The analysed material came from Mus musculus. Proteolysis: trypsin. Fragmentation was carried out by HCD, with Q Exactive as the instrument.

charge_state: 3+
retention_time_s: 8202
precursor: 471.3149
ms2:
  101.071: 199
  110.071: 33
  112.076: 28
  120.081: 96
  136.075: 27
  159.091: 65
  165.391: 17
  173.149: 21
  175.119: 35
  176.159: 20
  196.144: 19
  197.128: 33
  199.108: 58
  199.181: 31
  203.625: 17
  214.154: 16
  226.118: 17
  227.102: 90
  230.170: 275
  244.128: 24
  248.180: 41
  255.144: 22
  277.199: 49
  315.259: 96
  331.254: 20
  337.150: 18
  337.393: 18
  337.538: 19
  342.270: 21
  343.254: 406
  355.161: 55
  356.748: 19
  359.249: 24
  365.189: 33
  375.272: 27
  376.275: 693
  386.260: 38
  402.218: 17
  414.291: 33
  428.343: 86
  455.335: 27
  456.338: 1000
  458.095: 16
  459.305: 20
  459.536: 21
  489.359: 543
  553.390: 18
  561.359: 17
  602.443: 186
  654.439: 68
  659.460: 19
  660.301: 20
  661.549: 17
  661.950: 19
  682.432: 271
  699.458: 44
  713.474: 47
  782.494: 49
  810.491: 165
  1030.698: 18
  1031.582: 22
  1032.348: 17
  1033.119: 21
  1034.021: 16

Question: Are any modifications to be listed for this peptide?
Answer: Yes, it bears a TMT 6/10/11-plex tag on the N-terminus and a TMT 6/10/11-plex tag on K8.

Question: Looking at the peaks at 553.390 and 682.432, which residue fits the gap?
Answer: Gap 129.042: glutamate (E), residue mass 129.043.

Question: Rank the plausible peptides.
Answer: (tmt)-LLPEQLIK(tmt) (confidence 0.85); alternatively (tmt)-ILPEQIIK(tmt) (confidence 0.10)
Mass alone cannot separate the I and L versions.

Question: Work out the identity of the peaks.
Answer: 101.071 imm. Q, 199.108 int(PE-CO), 227.102 int(PE), 230.170 cleaved tag, 315.259 a1, 337.150 int(PEQ-H2O), 343.254 b1, 355.161 int(PEQ), 359.249 y1-NH3, 376.275 y1, 428.343 a2, 456.338 b2, 489.359 y2, 553.390 b3, 602.443 y3, 654.439 a4, 682.432 b4, 713.474 y4-NH3, 782.494 a5, 810.491 b5

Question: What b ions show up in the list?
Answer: b1, b2, b3, b4 and b5.